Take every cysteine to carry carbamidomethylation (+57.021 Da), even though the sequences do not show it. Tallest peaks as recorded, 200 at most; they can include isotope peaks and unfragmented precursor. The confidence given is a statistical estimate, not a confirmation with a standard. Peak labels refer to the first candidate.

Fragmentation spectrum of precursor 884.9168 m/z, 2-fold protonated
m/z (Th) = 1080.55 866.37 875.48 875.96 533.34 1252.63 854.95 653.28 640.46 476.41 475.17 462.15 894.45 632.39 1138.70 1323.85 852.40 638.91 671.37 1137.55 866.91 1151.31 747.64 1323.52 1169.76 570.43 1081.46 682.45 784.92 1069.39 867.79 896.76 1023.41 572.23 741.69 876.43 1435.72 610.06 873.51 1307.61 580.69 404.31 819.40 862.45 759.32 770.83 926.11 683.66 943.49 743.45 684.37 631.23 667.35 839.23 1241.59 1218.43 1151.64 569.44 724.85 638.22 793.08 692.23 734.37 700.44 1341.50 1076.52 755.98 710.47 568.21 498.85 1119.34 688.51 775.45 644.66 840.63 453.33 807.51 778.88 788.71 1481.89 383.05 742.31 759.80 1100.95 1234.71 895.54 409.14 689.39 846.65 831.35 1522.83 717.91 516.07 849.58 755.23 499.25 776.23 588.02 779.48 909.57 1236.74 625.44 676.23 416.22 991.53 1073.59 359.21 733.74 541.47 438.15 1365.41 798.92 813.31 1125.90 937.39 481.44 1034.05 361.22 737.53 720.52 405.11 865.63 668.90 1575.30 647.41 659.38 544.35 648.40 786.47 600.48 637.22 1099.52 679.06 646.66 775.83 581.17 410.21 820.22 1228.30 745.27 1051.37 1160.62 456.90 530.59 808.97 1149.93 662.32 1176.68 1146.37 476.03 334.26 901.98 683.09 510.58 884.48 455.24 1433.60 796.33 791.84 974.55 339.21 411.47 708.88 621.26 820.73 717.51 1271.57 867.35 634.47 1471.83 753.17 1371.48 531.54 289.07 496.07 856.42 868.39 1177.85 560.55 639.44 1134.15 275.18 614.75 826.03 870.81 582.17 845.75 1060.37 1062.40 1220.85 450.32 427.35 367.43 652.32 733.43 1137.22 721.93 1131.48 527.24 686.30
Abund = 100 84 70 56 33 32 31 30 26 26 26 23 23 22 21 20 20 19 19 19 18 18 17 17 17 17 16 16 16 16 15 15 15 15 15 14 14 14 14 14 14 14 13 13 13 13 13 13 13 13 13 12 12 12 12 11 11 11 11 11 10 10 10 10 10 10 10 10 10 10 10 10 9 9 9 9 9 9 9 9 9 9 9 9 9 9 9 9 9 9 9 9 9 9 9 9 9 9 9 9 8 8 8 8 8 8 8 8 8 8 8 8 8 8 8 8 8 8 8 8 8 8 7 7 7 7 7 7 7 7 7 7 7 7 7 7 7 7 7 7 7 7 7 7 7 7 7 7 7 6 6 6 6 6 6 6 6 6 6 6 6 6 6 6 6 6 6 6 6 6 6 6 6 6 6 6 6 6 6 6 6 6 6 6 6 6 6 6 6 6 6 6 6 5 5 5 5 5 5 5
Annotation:
mz,ion
361.22,y3
462.15,y4
533.34,y5
632.39,y6
779.48,y7
894.45,y8
1023.41,y9
1080.55,y10
1151.64,y11
1252.63,y12
1323.52,y13
784.92,y16^2
689.39,b8
875.48,b10
1137.55,b12
1307.61,b14
499.25,b6-18
671.37,b8-18
875.96,parent-18^2
895.54,y8+i
1081.46,y10+i
Rank 1: TVSGTATAGEDFVATEGR
Confidence: very high, 99%
Mods: none
Molecular formula: C73H117N21O30
Calculated monoisotopic mass: 1767.8275 Da
Matched intensity: 23%
Cleavages seen: 12 of 17
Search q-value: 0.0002
Source protein: Calx-beta domain-containing protein (AB1Y20_004853, A0AB34J0D9)
Observed mass: 1767.819 Da

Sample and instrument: Taxonomy: Prymnesium parvum. Sample conditions: strain: 12B1; material: lyophilized cell pellet; extract: tryptic peptides (urea/SDS lysate). Cleaved with trypsin. How were the spectra acquired? On Orbitrap Fusion, using CID. Fragments were measured at unit resolution, so match them within 0.5 m/z.